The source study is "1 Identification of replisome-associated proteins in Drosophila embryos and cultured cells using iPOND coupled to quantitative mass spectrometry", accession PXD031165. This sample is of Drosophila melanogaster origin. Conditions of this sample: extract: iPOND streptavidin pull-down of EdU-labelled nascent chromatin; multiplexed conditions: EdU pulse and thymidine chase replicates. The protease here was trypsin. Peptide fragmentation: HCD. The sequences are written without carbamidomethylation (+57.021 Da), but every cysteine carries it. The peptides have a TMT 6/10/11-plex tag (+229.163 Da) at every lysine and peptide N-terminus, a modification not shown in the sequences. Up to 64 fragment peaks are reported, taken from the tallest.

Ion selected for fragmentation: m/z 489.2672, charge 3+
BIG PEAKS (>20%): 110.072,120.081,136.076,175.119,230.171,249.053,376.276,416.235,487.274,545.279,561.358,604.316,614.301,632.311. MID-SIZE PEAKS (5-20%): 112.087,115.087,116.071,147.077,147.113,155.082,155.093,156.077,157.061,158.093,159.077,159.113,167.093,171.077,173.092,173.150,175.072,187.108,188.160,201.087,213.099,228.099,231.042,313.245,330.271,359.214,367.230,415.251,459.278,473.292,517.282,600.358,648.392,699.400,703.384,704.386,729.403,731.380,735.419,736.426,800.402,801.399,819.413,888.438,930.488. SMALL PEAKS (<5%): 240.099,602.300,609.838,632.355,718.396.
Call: GEESVSSANK
Probability correct: 0.99
Mods: only the fixed ones | Elemental formula: C55[13C]8H106N14[15N]2O23 | Bond coverage: 7 of 9 | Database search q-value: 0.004 | Neutral mass: 1464.780 Da
Fragment ions: 632.311 [b4], 230.171 [intact tag], 545.279 [b3], 376.276 [y1], 614.301 [b4-H2O], 604.316 [a4], 416.235 [b2], 561.358 [y3], 517.282 [a3], 731.380 [b5], 648.392 [y4], 473.292 [y2-NH3], 703.384 [a5], 735.419 [y5], 801.399 [b6-H2O 13C], 800.402 [b6-H2O], 718.396 [y5-NH3]